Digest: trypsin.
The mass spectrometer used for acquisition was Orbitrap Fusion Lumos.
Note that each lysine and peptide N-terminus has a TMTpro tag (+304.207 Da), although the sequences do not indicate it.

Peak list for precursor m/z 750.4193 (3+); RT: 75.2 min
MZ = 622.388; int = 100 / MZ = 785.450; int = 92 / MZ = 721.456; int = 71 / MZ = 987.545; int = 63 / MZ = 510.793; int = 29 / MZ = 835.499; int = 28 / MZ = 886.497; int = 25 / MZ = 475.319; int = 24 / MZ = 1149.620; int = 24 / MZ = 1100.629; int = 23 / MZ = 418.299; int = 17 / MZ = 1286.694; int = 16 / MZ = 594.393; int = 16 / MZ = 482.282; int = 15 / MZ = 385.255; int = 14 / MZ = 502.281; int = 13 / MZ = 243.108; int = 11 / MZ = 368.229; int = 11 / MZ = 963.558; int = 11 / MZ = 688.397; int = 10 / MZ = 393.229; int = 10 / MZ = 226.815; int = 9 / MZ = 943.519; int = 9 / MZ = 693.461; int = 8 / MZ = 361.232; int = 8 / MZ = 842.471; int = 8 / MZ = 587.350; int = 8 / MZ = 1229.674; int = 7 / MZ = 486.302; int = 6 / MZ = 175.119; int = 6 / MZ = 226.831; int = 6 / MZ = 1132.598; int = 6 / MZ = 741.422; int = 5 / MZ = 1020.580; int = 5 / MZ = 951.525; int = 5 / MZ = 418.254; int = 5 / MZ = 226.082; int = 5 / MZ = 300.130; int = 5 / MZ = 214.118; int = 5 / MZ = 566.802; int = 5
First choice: LGFVNQGEITTPTTTPIR [almost certain]
Mods: only the fixed ones
Monoisotopic mass: 2248.2388 Da
Precursor mass error: -1.2 ppm
Share of listed intensity explained: 83%
Bonds covered: 16 of 17
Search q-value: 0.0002
Observed mass: 2248.236 Da
Order taken from the database: P16-I17
Labelled peaks: 175.119 [y1]; 214.118 [VN internal]; 243.108 [NQ internal]; 300.130 [NQG internal]; 368.229 [y3-NH3]; 385.255 [y3]; 393.229 [y7++]; 418.299 [b1]; 475.319 [b2]; 486.302 [y4]; 587.350 [y5]; 594.393 [a3]; 622.388 [b3]; 688.397 [y6]; 693.461 [a4]; 721.456 [b4]; 785.450 [y7]; 835.499 [b5]; 886.497 [y8]; 963.558 [b6]; 987.545 [y9]; 1020.580 [b7]; 1100.629 [y10]; 1132.598 [b8-NH3]; 1149.620 [b8]; 1229.674 [y11]; 1286.694 [y12]